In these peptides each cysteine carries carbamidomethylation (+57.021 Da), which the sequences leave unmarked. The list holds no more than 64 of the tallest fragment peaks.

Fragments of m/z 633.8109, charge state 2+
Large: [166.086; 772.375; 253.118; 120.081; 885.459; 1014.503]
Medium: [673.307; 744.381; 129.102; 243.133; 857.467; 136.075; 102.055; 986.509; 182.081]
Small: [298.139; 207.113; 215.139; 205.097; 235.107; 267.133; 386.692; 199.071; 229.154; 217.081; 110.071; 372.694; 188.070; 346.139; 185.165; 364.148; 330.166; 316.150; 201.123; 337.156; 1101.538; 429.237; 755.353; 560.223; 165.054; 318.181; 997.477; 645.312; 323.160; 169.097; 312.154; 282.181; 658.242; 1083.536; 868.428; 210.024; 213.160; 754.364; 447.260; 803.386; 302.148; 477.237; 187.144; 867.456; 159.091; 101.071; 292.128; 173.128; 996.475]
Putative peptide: QRDCLVLESF
Assignment confidence: 0.99
PTMs: only the fixed ones; Precursor mass error: -0.1 ppm; Cleavages seen: 6 of 9; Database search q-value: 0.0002; From protein: Phosphatidylinositol 4-phosphate 5-kinase type-1 gamma (PIP5K1C, O60331); Location: 303-312; Order not shown by the fragments: Q1-C4
Fragment matches: 101.071: a1, 102.055: Imm-E, 120.081: Imm-F, 166.086: y1, 185.165: internal LV-CO, 199.071: internal ES-H2O, 213.160: internal LV, 215.139: internal LE-CO, 217.081: internal ES, 235.107: y2-H2O, 243.133: internal LE, 253.118: y2, 312.154: internal LES-H2O, 330.166: internal LES, 337.156: b5^2+, 364.148: y3-H2O, 386.692: b6^2+, 429.237: internal VLES, 477.237: y4-H2O, 560.223: b4, 645.312: a5, 673.307: b5, 744.381: a6, 754.364: b6-H2O, 755.353: b6-NH3, 772.375: b6, 857.467: a7, 867.456: b7-H2O, 868.428: b7-NH3, 885.459: b7, 986.509: a8, 997.477: b8-NH3, 1014.503: b8, 1101.538: b9

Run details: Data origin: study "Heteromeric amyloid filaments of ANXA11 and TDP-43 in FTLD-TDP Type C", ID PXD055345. The sample under study is from Homo sapiens. Sample conditions: material: prefrontal cortex, sarkosyl-insoluble filament extract; clinical group: FTLD-TDP type C; extract: sarkosyl-insoluble, chymotrypsin digest; fraction: 2. Proteins were proteolysed with chymotrypsin. Precursors were fragmented using HCD; instrument: Q Exactive Plus.